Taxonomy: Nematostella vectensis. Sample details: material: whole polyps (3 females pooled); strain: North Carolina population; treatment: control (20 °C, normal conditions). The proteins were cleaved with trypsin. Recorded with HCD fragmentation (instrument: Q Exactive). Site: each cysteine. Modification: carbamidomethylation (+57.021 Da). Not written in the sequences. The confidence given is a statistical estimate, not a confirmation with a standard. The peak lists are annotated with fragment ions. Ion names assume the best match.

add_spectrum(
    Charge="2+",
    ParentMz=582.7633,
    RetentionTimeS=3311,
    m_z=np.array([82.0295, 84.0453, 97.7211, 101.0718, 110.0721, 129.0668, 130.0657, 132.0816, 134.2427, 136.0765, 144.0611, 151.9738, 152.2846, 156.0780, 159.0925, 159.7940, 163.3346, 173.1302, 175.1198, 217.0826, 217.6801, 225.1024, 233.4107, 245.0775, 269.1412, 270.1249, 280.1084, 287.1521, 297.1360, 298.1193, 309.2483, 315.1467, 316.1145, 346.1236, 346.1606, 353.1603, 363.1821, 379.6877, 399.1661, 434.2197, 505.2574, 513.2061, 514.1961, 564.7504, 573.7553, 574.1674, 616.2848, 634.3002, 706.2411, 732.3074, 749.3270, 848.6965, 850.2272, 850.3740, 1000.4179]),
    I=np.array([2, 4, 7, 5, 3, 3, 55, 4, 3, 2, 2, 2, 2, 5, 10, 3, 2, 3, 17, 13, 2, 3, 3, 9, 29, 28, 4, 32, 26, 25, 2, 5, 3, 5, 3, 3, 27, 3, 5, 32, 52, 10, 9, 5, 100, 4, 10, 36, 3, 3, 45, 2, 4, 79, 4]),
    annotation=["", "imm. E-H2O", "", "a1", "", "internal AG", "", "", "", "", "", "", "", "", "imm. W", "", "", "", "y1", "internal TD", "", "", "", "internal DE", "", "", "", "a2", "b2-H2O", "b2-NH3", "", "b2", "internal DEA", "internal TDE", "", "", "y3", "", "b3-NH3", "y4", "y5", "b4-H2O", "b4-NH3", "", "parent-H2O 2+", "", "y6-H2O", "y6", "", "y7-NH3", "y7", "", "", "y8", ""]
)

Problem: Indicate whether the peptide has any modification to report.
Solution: No, none.

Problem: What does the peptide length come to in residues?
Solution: Number of residues: 10.

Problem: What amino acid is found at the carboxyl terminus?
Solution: R (arginine).

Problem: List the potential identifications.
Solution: QWTDEAAGMR
Probability correct: 99%

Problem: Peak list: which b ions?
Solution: b2.